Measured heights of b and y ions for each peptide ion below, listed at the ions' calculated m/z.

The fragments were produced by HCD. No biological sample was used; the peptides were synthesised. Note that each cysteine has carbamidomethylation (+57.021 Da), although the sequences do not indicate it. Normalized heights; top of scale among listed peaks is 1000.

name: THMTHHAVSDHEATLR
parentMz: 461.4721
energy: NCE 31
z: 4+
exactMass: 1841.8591
mass_to_charge: [175.1190, 239.1139, 288.2030, 304.6341, 310.1543, 363.6983, 370.1544, 373.1636, 389.2507, 408.6821, 412.5424, 418.8526, 421.2118, 458.2163, 460.2878, 461.8668, 464.7278, 471.2020, 485.5458, 491.9113, 501.7323, 514.2620, 535.5914, 549.7805, 559.2458, 581.2778, 589.3304, 608.2609, 618.3100, 627.7753, 686.8395, 726.3893, 737.3633, 745.3198, 841.4163, 928.4483, 1027.5167, 1098.5538, 1117.4844]
ab: [242, 636, 76, 30, 30, 303, 273, 212, 288, 136, 455, 121, 76, 288, 1000, 106, 258, 91, 15, 91, 15, 273, 333, 500, 485, 91, 742, 167, 333, 61, 45, 136, 30, 15, 45, 167, 61, 45, 30]
annotation: ["y1", "b2", "y2", "b5++", "y8+++", "y6++", "b3", "b6++", "y3", "b7++", "y11+++", "b11+++", "y7++", "b8++", "y4", "b12+++", "y8++", "b4", "b13+++", "y13+++", "b9++", "y9++", "y14+++", "y10++", "b10++", "y15+++", "y5", "b5", "y11++", "b11++", "y12++", "y6", "y13++", "b6", "y7", "y8", "y9", "y10", "b10"]

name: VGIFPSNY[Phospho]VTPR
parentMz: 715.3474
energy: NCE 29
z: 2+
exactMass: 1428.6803
mass_to_charge: [157.0972, 270.1812, 272.1717, 373.2194, 417.2496, 458.6999, 472.2878, 507.2262, 580.7604, 829.3604, 916.3924, 1013.4452, 1160.5135]
ab: [20, 300, 50, 30, 40, 20, 20, 680, 450, 40, 130, 1000, 130]
annotation: ["b2", "b3", "y2", "y3", "b4", "y7++", "y4", "y8++", "y9++", "y6", "y7", "y8", "y9"]

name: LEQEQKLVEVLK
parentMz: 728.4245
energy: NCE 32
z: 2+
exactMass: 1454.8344
mass_to_charge: [147.1128, 243.1339, 260.1969, 359.2653, 371.1925, 435.2400, 484.7742, 488.3079, 500.2351, 549.2955, 587.3763, 607.3611, 628.2937, 671.8824, 700.4603, 756.3887, 828.5553, 869.4727, 956.6139, 968.5411, 1085.6565, 1097.5837, 1196.6521, 1213.7151, 1309.7362, 1342.7577]
ab: [1000, 580, 970, 360, 390, 30, 80, 500, 210, 140, 380, 500, 200, 440, 580, 190, 530, 410, 440, 320, 450, 580, 530, 290, 80, 20]
annotation: ["y1", "b2", "y2", "y3", "b3", "b7++", "b8++", "y4", "b4", "b9++", "y5", "y10++", "b5", "y11++", "y6", "b6", "y7", "b7", "y8", "b8", "y9", "b9", "b10", "y10", "b11", "y11"]

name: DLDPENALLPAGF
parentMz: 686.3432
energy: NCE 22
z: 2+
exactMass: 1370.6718
mass_to_charge: [166.0863, 223.1077, 229.1183, 294.1448, 344.1452, 391.1976, 504.2816, 570.2406, 617.3657, 684.2835, 688.4028, 755.3206, 868.4047, 981.4888, 1028.5411, 1149.5786, 1206.6001]
ab: [110, 110, 40, 30, 70, 1000, 240, 20, 30, 30, 20, 70, 240, 470, 60, 40, 30]
annotation: ["y1", "y2", "b2", "y3", "b3", "y4", "y5", "b5", "y6", "b6", "y7", "b7", "b8", "b9", "y10", "b11", "b12"]

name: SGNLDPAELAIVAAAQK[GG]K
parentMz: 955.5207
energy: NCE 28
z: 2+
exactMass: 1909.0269
mass_to_charge: [147.1128, 259.1037, 372.1878, 389.2507, 487.2147, 517.3093, 584.2675, 588.3464, 655.3046, 659.3835, 712.4170, 730.4206, 769.9305, 784.3472, 826.4725, 829.4890, 897.4312, 942.5731, 968.4683, 1013.6102, 1081.5524, 1126.6942, 1180.6208, 1251.6580, 1255.7368, 1322.6951, 1326.7739, 1423.8268, 1538.8536]
ab: [30, 300, 140, 150, 450, 80, 50, 250, 70, 210, 330, 440, 90, 160, 40, 490, 170, 320, 240, 360, 120, 320, 100, 60, 130, 50, 80, 1000, 250]
annotation: ["y1", "b3", "b4", "y2", "b5", "y3", "b6", "y4", "b7", "y5", "y13++", "y6", "y14++", "b8", "y15++", "y7", "b9", "y8", "b10", "y9", "b11", "y10", "b12", "b13", "y11", "b14", "y12", "y13", "y14"]

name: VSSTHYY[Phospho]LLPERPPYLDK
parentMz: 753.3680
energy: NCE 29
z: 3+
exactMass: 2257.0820
mass_to_charge: [147.1128, 187.1077, 262.1397, 375.2238, 444.7505, 459.6733, 512.2463, 516.2153, 557.7982, 614.3402, 732.3926, 763.8556, 873.9288, 918.3394, 942.4582, 992.9821, 998.9821, 1031.4233, 1036.4980, 1056.4955, 1080.0140, 1114.5891, 1144.5074, 1227.6732]
ab: [420, 70, 490, 160, 60, 40, 140, 50, 1000, 250, 210, 180, 230, 310, 570, 80, 250, 640, 180, 460, 70, 850, 540, 70]
annotation: ["y1", "b2", "y2", "y3", "y7++", "b7++", "b5", "b8++", "y9++", "y10++", "y6", "b12++", "y13++", "b7", "y14++", "y15++", "b16++", "b8", "y16++", "b17++", "y17++", "y9", "b9", "y10"]